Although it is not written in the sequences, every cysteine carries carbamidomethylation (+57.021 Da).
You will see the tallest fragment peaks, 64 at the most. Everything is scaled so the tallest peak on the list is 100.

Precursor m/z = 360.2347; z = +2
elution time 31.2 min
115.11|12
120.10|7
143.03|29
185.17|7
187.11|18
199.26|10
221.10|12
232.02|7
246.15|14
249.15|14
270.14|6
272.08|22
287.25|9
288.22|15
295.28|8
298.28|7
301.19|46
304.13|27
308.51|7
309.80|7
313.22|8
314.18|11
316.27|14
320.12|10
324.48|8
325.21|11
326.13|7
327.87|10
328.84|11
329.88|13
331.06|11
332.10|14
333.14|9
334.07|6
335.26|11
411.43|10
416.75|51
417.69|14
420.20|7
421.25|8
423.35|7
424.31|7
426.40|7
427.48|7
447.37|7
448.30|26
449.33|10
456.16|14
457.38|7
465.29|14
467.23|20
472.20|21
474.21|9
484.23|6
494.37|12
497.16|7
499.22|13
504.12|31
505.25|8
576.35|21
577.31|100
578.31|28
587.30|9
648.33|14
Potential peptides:
#1 AAELALK(+4) (prob. 0.98)
Modifications: a SILAC label on K7 | Elemental formula: C32H54[2H]4N8O10 | Monoisotopic mass: 718.4527 Da | Precursor mass error: +3.0 ppm | Backbone bonds with an ion: 5 of 6 | Species: Homo sapiens | Order not fixed by the main ion series: L6-K7
Peak labels: a2 = 115.11; b2 = 143.03; y2-H2O = 246.15; b3 = 272.08; y3 = 335.26; y4 = 448.30; y4 13C = 449.33; b5 = 456.16; y5 = 577.31; y5 13C = 578.31; y6 = 648.33

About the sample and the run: The biological material was derived from Homo sapiens. Enzyme used for proteolysis: trypsin. The measurements used LTQ Orbitrap Velos as the mass spectrometer and CID for fragmentation. Fragments were measured at unit resolution, so match them within 0.5 m/z.